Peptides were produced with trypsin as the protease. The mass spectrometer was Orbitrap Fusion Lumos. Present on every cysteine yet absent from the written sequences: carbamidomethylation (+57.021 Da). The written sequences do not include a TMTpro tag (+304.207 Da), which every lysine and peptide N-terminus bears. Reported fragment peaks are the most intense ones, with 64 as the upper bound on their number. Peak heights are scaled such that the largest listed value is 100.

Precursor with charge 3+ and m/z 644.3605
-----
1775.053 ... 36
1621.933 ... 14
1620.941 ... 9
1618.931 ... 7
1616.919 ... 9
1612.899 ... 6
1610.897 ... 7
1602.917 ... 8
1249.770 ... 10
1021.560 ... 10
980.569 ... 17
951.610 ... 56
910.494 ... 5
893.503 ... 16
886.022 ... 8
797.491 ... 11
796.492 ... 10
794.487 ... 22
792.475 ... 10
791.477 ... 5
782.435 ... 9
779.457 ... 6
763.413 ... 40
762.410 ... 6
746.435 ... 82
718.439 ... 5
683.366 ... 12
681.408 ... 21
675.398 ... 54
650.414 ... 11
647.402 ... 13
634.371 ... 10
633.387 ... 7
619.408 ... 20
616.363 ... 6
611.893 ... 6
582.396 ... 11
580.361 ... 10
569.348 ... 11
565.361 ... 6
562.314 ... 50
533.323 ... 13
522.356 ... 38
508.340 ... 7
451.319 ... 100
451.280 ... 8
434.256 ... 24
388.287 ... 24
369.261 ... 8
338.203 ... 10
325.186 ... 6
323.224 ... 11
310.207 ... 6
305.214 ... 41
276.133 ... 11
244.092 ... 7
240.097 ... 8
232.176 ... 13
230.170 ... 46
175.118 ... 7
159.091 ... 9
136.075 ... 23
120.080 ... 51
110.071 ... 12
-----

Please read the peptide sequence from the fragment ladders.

Since the precursor at m/z 644.3605 has charge 3+, its neutral mass is 1930.060 Da.

Here is the y series, read from the C-terminus and starting from water plus a proton (19.018):
y1 451.319: +432.301 = K(+304.21)
y2 522.356: +71.037 = A
y3 650.414: +128.058 = Q
y4 779.457: +129.043 = E
y5 910.494: +131.037 = M
Taking the last y ion from MH+ leaves 1020.57 = a gap of unknown composition

Starting from a proton (1.007), the b series reads from the N-terminus:
b1 434.256: +433.249 = E with the terminal +304.21
b2 562.314: +128.058 = Q
b3 675.398: +113.084 = L/I
b4 746.435: +71.037 = A
b5 893.503: +147.068 = F
b6 1021.560: +128.057 = Q

This spectrum was matched to EQLAFQMEQAK, which has a computed mass of 1930.048 Da. The masses do not tell L from I, so that choice is not read from the ladders.

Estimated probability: 90%
Assignments:
- y1, 451.319
- b4, 746.435
- b3, 675.398
- F immonium, 120.080
- b2, 562.314
- intact tag, 305.214
- y2, 522.356
- b1, 434.256
- b5, 893.503
- a3, 647.402
- internal FQ, 276.133
- y3, 650.414
- b6, 1021.560
- y3-NH3, 633.387
- y4, 779.457
- a4, 718.439
- y5, 910.494